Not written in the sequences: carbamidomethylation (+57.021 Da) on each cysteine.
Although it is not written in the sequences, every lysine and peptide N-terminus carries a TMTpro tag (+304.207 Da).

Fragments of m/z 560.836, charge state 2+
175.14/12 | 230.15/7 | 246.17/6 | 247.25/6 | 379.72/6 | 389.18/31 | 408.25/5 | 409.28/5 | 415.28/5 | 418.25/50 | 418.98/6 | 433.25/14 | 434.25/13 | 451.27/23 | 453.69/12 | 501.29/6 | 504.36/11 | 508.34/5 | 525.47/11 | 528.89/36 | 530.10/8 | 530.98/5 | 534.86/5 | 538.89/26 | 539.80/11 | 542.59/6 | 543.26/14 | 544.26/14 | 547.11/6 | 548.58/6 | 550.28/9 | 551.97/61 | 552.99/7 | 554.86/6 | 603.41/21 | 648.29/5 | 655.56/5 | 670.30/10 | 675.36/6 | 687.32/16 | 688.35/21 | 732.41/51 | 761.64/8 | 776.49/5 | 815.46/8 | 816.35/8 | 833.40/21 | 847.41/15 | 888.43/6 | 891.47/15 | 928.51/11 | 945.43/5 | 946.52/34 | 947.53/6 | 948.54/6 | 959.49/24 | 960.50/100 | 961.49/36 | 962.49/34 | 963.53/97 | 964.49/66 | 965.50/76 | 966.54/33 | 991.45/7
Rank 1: QAVETLR - secure
PTMs: only the fixed ones
Chemical formula: C42[13C]7H86N12[15N]2O15
Matched intensity: 27%
Bond coverage: 6 of 6
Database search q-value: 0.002
Identified fragments:
- y(1), 175.14
- y(3), 389.18
- b(1), 433.25
- y(4)-NH3, 501.29
- b(2), 504.36
- p-H2O^2, 551.97
- b(3), 603.41
- y(6)-H2O, 670.30
- y(6), 688.35
- b(4), 732.41
- b(5)-H2O, 815.46
- b(5)-NH3, 816.35
- b(5), 833.40
- b(6)-H2O, 928.51
- b(6), 946.52
- b(6)+i, 947.53

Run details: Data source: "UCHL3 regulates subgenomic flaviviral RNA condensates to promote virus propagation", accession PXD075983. This one is from Homo sapiens. The study asks which host proteins associate with Zika virus subgenomic flaviviral RNA (sfRNA) during infection. HEK293 cells expressing a BoxB-tagged sfRNA or a control RNA motif together with the BASU biotin ligase were infected with Zika virus or mock-infected, and biotinylated proteins were captured on streptavidin and quantified by isobaric-labelled LC-MS/MS. The peptides result from digestion with trypsin. Tandem mass spectra were obtained on Q Exactive HF by means of CID fragmentation. Fragment masses are of low resolution, good to about 0.5 m/z.